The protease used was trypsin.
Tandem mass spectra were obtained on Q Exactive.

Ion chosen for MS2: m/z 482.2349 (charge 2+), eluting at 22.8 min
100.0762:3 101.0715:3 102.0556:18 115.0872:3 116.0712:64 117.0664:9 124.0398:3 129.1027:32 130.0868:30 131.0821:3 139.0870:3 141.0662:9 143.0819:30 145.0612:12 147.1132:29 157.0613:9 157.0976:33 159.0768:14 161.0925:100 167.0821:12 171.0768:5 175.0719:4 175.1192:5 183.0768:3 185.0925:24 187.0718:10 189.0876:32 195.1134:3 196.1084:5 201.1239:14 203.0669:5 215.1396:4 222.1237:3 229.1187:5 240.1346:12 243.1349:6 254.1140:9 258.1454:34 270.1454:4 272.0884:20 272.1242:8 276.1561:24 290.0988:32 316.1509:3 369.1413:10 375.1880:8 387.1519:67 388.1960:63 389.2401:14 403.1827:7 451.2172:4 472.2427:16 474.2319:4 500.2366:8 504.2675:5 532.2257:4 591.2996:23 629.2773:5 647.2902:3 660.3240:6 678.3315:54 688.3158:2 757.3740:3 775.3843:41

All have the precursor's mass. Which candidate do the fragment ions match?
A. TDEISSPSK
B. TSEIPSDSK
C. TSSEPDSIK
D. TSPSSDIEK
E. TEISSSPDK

Answer D: TSPSSDIEK. Matched fragment ions of the b and y series: 1 for A, 4 for B, 4 for C, 10 for D and 1 for E.

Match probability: 99%
Ion assignments: Imm-E (102.0556); y1-H2O (129.1027); y1-NH3 (130.0868); y1 (147.1132); internal SS-H2O (157.0613); internal SP-CO (157.0976); a2 (161.0925); internal SP-H2O (167.0821); b2-H2O (171.0768); internal SS (175.0719); internal SP (185.0925); b2 (189.0876); internal DI-CO (201.1239); internal SD (203.0669); internal IE-CO (215.1396); internal DI (229.1187); internal IE (243.1349); internal SPS-H2O (254.1140); a3 (258.1454); internal SSD-H2O (272.0884); internal SPS (272.1242); y2 (276.1561); internal SSD (290.0988); internal SDI (316.1509); internal PSSD (387.1519); y7 2+ (388.1960); y3 (389.2401); internal SSDI (403.1827); internal PSSDI (500.2366); y4 (504.2675); y5 (591.2996); internal PSSDIE (629.2773); y6-H2O (660.3240); y6 (678.3315); b7 (688.3158); y7-H2O (757.3740); y7 (775.3843)